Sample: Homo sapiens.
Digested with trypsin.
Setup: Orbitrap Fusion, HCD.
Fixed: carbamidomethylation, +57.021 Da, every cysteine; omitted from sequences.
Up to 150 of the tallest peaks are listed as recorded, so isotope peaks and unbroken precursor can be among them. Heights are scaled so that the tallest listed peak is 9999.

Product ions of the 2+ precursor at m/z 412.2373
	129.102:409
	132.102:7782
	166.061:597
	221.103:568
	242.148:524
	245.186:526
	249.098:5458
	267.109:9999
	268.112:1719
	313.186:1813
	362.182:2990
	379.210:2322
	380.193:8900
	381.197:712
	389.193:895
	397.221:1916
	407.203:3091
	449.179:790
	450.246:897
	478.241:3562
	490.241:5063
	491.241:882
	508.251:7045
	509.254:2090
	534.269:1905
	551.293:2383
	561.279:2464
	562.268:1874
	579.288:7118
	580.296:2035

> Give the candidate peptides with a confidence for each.
  EHIQALL (95%)

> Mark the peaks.
132.10 = y1; 245.19 = y2; 267.11 = b2; 380.19 = b3; 508.25 = b4; 579.29 = b5; 249.10 = b2-H2O; 362.18 = b3-H2O; 490.24 = b4-H2O; 561.28 = b5-H2O; 562.27 = b5-NH3; 551.29 = a5; 242.15 = int IQ; 313.19 = int IQA; 379.21 = int HIQ; 450.25 = int HIQA; 268.11 = b2 13C; 381.20 = b3 13C; 491.24 = b4-H2O 13C; 509.25 = b4 13C; 580.30 = b5 13C

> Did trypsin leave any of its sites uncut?
Count: 0.